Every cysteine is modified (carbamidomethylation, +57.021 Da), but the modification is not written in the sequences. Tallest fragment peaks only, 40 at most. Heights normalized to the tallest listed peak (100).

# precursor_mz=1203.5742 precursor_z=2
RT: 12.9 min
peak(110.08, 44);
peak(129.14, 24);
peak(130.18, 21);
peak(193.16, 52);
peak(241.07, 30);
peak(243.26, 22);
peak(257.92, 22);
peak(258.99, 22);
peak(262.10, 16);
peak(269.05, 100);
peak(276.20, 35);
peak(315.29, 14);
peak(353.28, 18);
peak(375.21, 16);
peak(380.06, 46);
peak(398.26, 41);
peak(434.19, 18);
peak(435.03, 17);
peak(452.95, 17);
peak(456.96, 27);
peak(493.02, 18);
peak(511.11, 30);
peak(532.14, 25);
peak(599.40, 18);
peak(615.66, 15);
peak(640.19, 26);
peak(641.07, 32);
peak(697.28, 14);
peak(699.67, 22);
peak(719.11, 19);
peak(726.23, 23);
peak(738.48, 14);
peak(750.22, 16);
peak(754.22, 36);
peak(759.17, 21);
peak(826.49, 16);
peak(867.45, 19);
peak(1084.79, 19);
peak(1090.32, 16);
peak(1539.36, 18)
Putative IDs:
  HMELENISSEEVVELEYVEK - 90%
Modified residues: none
Elemental formula: C104H164N24O39S
Calculated mass: 2405.1308 Da
Error: +1.3 ppm
Matched intensity: 46%
Bond coverage: 9 of 19
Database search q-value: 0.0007
Assigned peaks: 276.20 y2, 375.21 y3, 269.05 b2, 398.26 b3, 511.11 b4, 640.19 b5, 754.22 b6, 867.45 b7, 699.67 b12^2+, 129.14 y1-H2O, 380.06 b3-H2O, 493.02 b4-H2O, 241.07 a2, 726.23 a6

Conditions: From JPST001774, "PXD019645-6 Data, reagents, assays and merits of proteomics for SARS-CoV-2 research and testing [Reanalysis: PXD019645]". Digestion was done with trypsin. Spectrometer: Orbitrap Fusion Lumos. Expect fragment mass errors of up to 0.5 m/z.